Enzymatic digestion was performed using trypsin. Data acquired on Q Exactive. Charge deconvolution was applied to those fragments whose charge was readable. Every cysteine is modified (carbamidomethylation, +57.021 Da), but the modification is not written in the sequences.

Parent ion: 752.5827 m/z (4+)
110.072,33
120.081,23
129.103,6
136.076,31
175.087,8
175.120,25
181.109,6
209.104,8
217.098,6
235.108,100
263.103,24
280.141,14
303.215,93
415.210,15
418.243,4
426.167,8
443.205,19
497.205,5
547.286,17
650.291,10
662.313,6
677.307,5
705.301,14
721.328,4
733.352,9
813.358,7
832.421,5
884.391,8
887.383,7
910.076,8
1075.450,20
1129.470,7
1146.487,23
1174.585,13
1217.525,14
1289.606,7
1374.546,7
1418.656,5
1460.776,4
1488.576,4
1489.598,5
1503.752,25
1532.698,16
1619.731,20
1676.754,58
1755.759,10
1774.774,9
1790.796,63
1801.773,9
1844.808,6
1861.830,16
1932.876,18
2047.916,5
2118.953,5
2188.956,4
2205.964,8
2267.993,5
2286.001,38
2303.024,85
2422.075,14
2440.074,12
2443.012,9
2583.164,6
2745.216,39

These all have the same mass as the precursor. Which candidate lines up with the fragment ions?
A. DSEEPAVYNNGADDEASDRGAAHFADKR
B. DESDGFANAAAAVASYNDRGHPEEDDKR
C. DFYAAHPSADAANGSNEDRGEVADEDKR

Result: C, DFYAAHPSADAANGSNEDRGEVADEDKR.

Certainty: 0.99
Labelled peaks: 235.108 = a2, 303.215 = y2, 2303.024 = y22, 1790.796 = y16, 1676.754 = y15, 2745.216 = y26, 2286.001 = y22-NH3, 110.072 = immonium H, 136.076 = immonium Y, 175.120 = y1, 263.103 = b2, 1146.487 = b11, 120.081 = immonium F, 1075.450 = b10, 1619.731 = y14, 443.205 = int(YAAH), 1932.876 = y18, 547.286 = y4, 1861.830 = y17, 1532.698 = y13, 2422.075 = y23-H2O, 280.141 = int(AAH), 705.301 = b6, 1217.525 = b12, 1174.585 = y10, 2440.074 = y23, 733.352 = y6, 2443.012 = b24-H2O, 209.104 = int(AH), 2205.964 = y21, 426.167 = b3, 1289.606 = y11, 1129.470 = b22-NH3^2, 887.383 = y16-NH3^2, 1844.808 = y17-NH3, 181.109 = int(AH-CO), 662.313 = y5, 677.307 = a6, 2118.953 = y20, 497.205 = b4, 1418.656 = y12, 832.421 = y7, 418.243 = y3, 2188.956 = y21-NH3